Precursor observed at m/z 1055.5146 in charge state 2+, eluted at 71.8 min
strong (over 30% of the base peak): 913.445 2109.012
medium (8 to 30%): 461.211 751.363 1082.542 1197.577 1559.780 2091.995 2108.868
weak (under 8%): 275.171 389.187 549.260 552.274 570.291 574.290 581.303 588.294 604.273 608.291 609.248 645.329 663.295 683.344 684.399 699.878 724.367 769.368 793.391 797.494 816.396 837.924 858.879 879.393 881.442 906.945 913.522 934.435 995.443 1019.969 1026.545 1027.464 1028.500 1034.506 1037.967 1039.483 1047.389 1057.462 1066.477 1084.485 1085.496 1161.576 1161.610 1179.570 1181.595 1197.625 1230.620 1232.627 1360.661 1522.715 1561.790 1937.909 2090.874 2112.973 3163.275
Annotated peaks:
461.211,y4
570.291,b6-H2O
574.290,y5
588.294,b6
645.329,y6
751.363,b7
816.396,y8
913.445,y9
1026.545,y10
1027.464,b9
1066.477,b10-H2O
1084.485,b10
1179.570,b11-H2O
1197.577,b11
1230.620,y12
1522.715,y14
1937.909,y18
Candidate sequences:
* ATQSSLYEFGIPGNAIDGNR: almost certain
Modifications: none; Chemical formula: C91H140N26O32; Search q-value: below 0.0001

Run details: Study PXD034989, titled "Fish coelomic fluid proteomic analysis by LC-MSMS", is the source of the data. The digest was prepared with trypsin. Mass spectrometer used: timsTOF Pro.